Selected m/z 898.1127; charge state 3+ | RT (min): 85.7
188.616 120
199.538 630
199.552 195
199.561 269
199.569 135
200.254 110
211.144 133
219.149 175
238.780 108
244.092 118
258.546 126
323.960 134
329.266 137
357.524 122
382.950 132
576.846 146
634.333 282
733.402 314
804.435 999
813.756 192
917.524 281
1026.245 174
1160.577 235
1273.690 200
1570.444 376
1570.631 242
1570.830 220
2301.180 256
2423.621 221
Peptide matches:
1. FVPIASEEDMNSVLNEIAVMNTLR | possible, 60%
Ion assignments:
m/z 219.149: a2
m/z 634.333: y5
m/z 733.402: y6
m/z 804.435: y7
m/z 917.524: y8
m/z 1273.690: y11

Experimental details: Species: Schistosoma mansoni. Digested with trypsin.